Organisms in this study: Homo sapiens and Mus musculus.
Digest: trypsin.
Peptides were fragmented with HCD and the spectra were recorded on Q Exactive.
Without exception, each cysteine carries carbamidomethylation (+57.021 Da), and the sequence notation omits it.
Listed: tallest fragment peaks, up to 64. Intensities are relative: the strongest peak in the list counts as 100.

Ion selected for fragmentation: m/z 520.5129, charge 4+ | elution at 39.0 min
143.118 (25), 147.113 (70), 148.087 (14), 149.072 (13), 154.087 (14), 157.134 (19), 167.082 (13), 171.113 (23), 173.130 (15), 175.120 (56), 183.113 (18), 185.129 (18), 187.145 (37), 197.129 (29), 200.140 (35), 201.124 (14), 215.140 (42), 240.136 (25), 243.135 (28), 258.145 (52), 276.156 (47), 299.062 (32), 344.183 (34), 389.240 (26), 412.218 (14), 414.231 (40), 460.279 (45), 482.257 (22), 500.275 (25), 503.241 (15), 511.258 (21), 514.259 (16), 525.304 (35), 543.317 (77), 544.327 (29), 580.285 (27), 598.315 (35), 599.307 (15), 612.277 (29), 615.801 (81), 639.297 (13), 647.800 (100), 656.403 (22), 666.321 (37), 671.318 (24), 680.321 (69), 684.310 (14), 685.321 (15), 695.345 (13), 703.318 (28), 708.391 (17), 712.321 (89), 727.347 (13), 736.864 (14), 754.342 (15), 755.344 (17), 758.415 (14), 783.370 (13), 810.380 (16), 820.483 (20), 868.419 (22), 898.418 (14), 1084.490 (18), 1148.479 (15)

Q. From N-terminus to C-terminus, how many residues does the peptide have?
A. Residues: 18.

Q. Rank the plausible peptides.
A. AKTLEIEACRGM[Oxidation]NEALEK (confidence 0.99)

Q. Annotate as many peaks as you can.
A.
y1	147.11
y2	276.16
y3	389.24
y4	460.28
y10^2+	612.28
y11^2+	647.80
y12^2+	712.32
b2	200.14
b5	543.32
b6	656.40
b14^2+	810.38
y2-18	258.15
y10-64^2+	580.29
y11-64^2+	615.80
y12-18^2+	703.32
b2-17	183.11
b5-18	525.30
b12-17^2+	680.32
int(AL-28)	157.13
int(AL)	185.13
int(TL-28)	187.15
int(TL-18)	197.13
int(TL)	215.14
int(LE)	243.14
int(TLE)	344.18

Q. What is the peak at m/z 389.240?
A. That's y3 at m/z 389.240, in other words the last 3 residues (LEK), charge 1+.

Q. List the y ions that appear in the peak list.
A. y1, y2, y3, y4, y10, y11 and y12.